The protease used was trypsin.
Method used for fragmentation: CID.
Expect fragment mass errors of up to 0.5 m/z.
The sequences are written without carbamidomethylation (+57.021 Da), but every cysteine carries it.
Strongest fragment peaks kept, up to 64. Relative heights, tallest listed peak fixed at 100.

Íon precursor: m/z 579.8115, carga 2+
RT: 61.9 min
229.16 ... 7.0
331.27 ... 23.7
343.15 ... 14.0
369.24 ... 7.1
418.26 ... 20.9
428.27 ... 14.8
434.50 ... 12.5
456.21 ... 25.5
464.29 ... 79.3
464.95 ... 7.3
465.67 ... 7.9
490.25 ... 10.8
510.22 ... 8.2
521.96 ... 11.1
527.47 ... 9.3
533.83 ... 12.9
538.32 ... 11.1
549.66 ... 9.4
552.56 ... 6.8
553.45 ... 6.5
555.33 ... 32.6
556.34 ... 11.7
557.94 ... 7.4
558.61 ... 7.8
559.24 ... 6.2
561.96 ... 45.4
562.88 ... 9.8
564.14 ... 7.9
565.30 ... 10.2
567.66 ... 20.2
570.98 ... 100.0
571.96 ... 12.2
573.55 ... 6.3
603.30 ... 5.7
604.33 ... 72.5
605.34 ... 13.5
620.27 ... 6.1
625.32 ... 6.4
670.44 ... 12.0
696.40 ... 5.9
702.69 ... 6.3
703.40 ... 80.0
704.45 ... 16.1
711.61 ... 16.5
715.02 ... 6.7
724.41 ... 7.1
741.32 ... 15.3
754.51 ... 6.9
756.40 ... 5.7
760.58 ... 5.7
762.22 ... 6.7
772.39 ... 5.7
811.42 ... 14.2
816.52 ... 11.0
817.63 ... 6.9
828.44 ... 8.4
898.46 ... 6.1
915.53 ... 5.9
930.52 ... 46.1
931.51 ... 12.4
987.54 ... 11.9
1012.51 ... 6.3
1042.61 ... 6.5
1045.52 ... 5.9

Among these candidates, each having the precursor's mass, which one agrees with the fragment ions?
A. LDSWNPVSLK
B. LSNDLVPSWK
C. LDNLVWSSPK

LDNLVWSSPK, candidate C. Ion types: b and y; matched: 5 for A, 2 for B and 16 for C.

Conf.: very strong
What each peak is:
331.27 → y3
418.26 → y4
604.33 → y5
703.40 → y6
816.52 → y7
930.52 → y8
1045.52 → y9
229.16 → b2
343.15 → b3
456.21 → b4
555.33 → b5
741.32 → b6
828.44 → b7
915.53 → b8
1012.51 → b9
538.32 → b5-17
724.41 → b6-17
811.42 → b7-17
898.46 → b8-17
428.27 → a4
570.98 → p-18^2+
556.34 → b5 iso1
605.34 → y5 iso1
704.45 → y6 iso1
817.63 → y7 iso1
931.51 → y8 iso1